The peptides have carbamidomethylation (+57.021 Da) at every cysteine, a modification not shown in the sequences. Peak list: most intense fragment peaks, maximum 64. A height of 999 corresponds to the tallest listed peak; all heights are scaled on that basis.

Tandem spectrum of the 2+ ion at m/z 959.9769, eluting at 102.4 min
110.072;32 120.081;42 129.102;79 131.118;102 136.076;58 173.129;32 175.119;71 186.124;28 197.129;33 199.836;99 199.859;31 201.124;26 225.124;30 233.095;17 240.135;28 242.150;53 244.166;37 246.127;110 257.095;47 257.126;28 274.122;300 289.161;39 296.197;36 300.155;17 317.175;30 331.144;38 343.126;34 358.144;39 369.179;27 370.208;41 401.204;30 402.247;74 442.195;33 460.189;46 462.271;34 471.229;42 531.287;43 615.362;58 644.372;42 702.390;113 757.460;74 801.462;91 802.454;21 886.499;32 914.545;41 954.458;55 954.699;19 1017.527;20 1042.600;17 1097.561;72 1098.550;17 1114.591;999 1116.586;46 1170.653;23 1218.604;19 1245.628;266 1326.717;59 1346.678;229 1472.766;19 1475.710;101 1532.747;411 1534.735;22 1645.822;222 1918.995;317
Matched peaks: 175.119 [y1 +R], 402.247 [y3 +NL], 531.287 [y4 +E], 644.372 [y5 +I], 757.460 [y6 +L], 886.499 [y7 +E], 1017.527 [y8 +M], 1114.591 [y9 +P], 1245.628 [y10 +M], 1346.678 [y11 +T], 1475.710 [y12 +E], 1532.747 [y13 +G], 1645.822 [y14 +I], 274.122 [b2 +IC], 1097.561 [y9-NH3], 246.127 [a2], 233.095 [internal-TM], 300.155 [internal-IGE], 331.144 [internal-CIG], 358.144 [internal-PME], 401.204 [internal-IGET], 460.189 [internal-CIGE], 471.229 [internal-PMEL]
Match: ICIGETMPMELIENLR
Reliability: secure, 99%
Could also be: none close
Elemental formula: C81H139N21O26S3; Theoretical neutral mass: 1917.9362 Da; Precursor mass error: +1.6 ppm; Backbone bonds with an ion: 13 of 15; Measured neutral mass: 1917.939 Da

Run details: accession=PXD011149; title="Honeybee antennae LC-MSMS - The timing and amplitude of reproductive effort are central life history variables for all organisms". The origin of the sample is Apis mellifera. Protease used: trypsin. The mass spectrometer used for acquisition was Q Exactive.